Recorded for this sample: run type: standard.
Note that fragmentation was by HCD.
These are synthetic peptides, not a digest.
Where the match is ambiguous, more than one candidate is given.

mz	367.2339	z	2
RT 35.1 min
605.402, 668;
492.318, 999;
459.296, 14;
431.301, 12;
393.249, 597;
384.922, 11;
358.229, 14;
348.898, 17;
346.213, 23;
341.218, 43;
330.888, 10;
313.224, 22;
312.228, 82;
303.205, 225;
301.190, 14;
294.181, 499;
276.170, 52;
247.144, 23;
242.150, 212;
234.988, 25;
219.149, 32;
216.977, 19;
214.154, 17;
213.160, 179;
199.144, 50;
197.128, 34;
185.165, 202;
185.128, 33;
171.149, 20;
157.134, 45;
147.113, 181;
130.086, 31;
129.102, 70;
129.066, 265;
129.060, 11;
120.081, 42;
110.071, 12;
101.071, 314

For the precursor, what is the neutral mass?
M = (m/z − 1.00728) × 2 = 732.453 Da.

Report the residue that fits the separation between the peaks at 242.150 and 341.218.
A difference of 99.068 is observed; it matches valine (V), residue mass 99.068.

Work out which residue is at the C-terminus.
Lysine (K).

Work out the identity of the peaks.
y1+ +K 147.113
y2+ +F 294.181
y3+ +V 393.249
y4+ +V 492.318
y5+ +I 605.402
y5++ 303.205
b2+ +GA 129.066
b3+ +I 242.150
b4+ +V 341.218
y1-H2O+ 129.102
y1-NH3+ 130.086
y2-H2O+ 276.170
a2+ 101.071
a3+ 214.154
a4+ 313.224
p-H2O++ 358.229
AI-CO internal 157.134
VV-CO internal 171.149
AI internal 185.128
IV-CO internal 185.165
VV internal 199.144
IV internal 213.160
VF-CO internal 219.149
VF internal 247.144
IVV internal 312.228
VVF internal 346.213
IVVF internal 459.296
imm(F) 120.081

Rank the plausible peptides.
{"GAIVVFK": 0.98}